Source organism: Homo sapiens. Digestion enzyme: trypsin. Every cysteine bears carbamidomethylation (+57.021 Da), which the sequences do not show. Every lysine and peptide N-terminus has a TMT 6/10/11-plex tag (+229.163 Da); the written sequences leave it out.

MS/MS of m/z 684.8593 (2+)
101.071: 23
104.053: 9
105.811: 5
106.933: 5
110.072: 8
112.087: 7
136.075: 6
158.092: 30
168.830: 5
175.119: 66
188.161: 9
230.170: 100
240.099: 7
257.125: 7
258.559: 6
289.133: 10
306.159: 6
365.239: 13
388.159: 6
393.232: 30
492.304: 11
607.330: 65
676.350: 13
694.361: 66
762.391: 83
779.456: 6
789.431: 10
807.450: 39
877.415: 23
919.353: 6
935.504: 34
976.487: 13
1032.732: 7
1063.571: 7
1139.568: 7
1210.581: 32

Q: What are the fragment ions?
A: 175.12 [y1 +R], 306.16 [y2 +M], 762.39 [y6], 877.42 [y7 +D], 976.49 [y8 +V], 393.23 [b1 +Y], 492.30 [b2 +V], 607.33 [b3 +D], 694.36 [b4 +S], 807.45 [b5 +I], 935.50 [b6 +Q], 1063.57 [b7 +Q], 158.09 [y1-NH3], 289.13 [y2-NH3], 789.43 [b5-H2O], 365.24 [a1], 676.35 [p-NH3++], 257.13 [internal QQ], 101.07 [imm Q], 104.05 [imm M], 112.09 [imm R-NH3], 136.08 [imm Y], 230.17 [whole tag]

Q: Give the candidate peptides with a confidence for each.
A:
1. YVDSIQQMR	confident, 99%